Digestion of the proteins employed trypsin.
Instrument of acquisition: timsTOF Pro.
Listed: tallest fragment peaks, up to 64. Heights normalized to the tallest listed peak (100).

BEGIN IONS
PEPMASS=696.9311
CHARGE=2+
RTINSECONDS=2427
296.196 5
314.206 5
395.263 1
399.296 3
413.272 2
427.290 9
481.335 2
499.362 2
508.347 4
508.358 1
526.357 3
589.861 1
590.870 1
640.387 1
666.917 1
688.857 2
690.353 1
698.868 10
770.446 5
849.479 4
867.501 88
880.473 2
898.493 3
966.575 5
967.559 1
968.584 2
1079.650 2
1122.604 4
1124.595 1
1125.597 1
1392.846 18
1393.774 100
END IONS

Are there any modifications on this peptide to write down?
None to report.

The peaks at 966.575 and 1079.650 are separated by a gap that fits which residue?
A gap of 113.075 fits leucine or isoleucine (L/I), residue mass 113.084.

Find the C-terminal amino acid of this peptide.
Arginine (R)

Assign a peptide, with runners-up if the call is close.
LTVLVPPSKPVSR
Est. probability: 99%

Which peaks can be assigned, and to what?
[(770.446, "y7"), (867.501, "y8 +P"), (966.575, "y9 +V"), (1079.650, "y10 +L"), (589.861, "y11++ +V"), (640.387, "y12++ +T"), (314.206, "b3 +LTV"), (427.290, "b4 +L"), (526.357, "b5 +V"), (296.196, "b3-H2O"), (508.347, "b5-H2O"), (399.296, "a4"), (1392.846, "p"), (413.272, "int TVLV")]

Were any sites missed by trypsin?
No, none.